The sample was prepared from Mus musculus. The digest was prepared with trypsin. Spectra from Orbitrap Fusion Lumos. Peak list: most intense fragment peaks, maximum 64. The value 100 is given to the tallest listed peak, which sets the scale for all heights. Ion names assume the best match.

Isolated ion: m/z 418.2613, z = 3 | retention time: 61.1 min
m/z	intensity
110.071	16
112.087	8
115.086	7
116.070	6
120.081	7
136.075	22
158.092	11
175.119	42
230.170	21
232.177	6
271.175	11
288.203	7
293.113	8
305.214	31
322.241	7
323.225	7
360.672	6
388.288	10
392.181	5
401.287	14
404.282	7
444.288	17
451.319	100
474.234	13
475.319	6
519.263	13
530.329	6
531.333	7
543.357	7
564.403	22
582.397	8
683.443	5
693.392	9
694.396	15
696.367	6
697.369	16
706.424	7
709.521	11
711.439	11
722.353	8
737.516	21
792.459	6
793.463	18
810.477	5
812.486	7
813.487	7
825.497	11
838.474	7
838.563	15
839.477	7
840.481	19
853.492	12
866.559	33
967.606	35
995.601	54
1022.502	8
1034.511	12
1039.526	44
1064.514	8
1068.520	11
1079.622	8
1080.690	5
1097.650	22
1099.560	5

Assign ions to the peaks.
y1: 175.12
y2: 288.20
y3: 401.29
y4: 530.33
y5: 693.39
y6: 792.46
y1-NH3: 158.09
y2-NH3: 271.18
b2-NH3: 543.36
b3-NH3: 706.42
Imm-R-NH3: 112.09
Imm-Y: 136.08
intact tag: 305.21

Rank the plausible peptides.
[TMTpro]-RVYEILR
Chance of being right: 99%

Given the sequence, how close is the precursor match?
The calculated m/z is 418.2614, so the error is -0.3 ppm.

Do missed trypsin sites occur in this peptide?
The count is 1, after R1.

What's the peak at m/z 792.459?
Ion y6 is the peak at m/z 792.459: the last 6 residues (VYEILR), charge 1+.